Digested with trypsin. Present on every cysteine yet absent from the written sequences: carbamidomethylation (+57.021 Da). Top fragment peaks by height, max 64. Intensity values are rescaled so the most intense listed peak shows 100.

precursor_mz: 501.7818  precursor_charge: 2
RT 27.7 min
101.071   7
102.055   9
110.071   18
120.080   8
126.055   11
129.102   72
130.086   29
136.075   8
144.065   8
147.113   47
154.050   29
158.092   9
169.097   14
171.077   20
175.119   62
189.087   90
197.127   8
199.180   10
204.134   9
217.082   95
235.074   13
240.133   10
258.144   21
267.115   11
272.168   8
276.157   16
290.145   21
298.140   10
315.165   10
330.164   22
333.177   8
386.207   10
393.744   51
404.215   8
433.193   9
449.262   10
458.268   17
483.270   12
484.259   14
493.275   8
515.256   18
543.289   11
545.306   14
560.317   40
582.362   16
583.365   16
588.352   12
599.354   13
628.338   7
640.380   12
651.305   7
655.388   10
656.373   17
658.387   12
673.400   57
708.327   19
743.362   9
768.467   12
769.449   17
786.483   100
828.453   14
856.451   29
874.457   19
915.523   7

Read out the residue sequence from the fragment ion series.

The 2+ precursor at m/z 501.7818 corresponds to a neutral mass of 1001.549 Da.

Reading the y ions from the C-terminus, with water plus a proton (19.018) as the start:
y1 147.113: +128.095 = K
y2 276.157: +129.044 = E
y3 404.215: +128.058 = Q
y4 560.317: +156.102 = R
y5 673.400: +113.083 = L/I
y6 786.483: +113.083 = L/I
y7 915.523: +129.040 = E
The whole peptide (MH+) lies 87.03 above the last y ion, matching S

From a start of one proton (1.007), the b ions read from the N-terminal end:
b2 217.082: +216.075 = possibly D + T, or E + S
b3 330.164: +113.082 = L/I
b5 599.354: +269.190 = possibly L/I + R
b7 856.451: +257.097 = possibly A + W, or C(+57.02) + P, or E + Q
How far from the last b ion to MH+ minus water? 128.09 = K

Matched to SELIRQEK, 1001.551 Da calc. Telling L from I takes more than these masses.

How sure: 99%
Annotated peaks:
- imm. Q, 101.07
- imm. E, 102.06
- y(1)-18, 129.10
- y(1)-17, 130.09
- y(1), 147.11
- a(2), 189.09
- b(2), 217.08
- y(2)-18, 258.14
- y(2), 276.16
- b(3), 330.16
- y(3)-18, 386.21
- y(6)^2, 393.74
- y(3), 404.22
- y(7)-18^2, 449.26
- y(7)^2, 458.27
- prec-17^2, 493.28
- y(4)-17, 543.29
- y(4), 560.32
- b(5), 599.35
- y(5)-18, 655.39
- y(5)-17, 656.37
- y(5), 673.40
- y(6)-18, 768.47
- y(6)-17, 769.45
- y(6), 786.48
- a(7), 828.45
- b(7), 856.45
- y(7), 915.52